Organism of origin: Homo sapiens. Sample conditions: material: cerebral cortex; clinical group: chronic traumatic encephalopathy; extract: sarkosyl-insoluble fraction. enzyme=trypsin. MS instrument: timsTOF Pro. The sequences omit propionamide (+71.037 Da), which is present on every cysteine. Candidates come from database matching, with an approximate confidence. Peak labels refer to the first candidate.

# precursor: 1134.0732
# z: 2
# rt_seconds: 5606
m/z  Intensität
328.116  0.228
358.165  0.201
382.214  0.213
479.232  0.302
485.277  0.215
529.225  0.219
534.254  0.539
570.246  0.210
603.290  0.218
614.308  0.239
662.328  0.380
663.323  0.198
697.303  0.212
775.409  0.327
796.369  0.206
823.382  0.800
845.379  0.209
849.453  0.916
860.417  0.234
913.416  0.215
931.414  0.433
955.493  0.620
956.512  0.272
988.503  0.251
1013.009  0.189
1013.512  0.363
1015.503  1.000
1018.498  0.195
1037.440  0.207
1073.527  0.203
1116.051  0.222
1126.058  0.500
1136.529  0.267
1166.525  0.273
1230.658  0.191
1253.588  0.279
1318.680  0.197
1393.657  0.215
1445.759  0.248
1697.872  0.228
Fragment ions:
662.328	y5
775.409	y6
849.453	y16++
955.493	y18++
1013.009	y19++
358.165	b3
570.246	b5
823.382	b8
1393.657	b14
328.116	internal DPD
1013.512	y19++ isotope
Likeliest peptide: LEDPDPGVQSAAVNVICELAR
Chance of being right: 0.90
Not ruled out: none in contention
PTMs: only the fixed ones | Calculated mass: 2266.1263 Da | Explained intensity: 35% | Bonds covered: 7 of 20 | From protein: AP-3 complex subunit delta-1 (AP3D1, O14617) | Location: 192-212 | Protein's organism: Homo sapiens